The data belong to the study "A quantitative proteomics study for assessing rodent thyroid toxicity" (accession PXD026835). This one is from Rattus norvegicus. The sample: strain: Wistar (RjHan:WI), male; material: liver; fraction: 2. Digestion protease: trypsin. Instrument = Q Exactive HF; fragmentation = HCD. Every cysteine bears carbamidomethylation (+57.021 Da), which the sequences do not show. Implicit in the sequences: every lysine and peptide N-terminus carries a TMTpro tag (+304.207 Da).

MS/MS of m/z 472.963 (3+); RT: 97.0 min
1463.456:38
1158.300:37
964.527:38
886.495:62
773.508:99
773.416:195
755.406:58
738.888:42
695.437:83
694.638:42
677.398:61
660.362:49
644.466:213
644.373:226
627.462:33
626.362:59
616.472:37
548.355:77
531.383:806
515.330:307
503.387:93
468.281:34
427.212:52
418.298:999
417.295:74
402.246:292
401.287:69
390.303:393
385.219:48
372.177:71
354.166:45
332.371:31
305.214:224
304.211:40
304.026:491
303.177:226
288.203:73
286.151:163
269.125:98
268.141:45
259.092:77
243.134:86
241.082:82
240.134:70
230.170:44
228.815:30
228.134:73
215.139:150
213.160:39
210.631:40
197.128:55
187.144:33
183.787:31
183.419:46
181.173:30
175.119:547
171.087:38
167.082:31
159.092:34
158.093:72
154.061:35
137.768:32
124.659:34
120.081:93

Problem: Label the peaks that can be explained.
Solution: b1 418.298, b2 531.383, y1 175.119, a1 390.303, y4 515.330, y3 402.246, y5 644.373, y2 303.177, tag ion 305.214, b3 644.466, y6 773.416, y2-NH3 286.151, internal LE-CO 215.139, b4 773.508, a2 503.387, internal LE 243.134, internal EE-H2O 241.082, internal EE 259.092, internal VQ 228.134, y1-NH3 158.093, internal LEE 372.177, y7 886.495, y5-H2O 626.362, y6-H2O 755.406, y3-NH3 385.219, internal LEE-H2O 354.166, internal LV 213.160, a3 616.472

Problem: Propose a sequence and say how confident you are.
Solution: ILLEELVQR [0.99]

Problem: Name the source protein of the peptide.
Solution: RCG54731 (rCG_54731, A6KU28), residues 39 to 47.

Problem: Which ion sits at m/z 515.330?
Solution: The signal at m/z 515.330 is annotated y4: the last 4 residues (LVQR), charge 1+.

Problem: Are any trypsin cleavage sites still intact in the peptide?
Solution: No site was missed.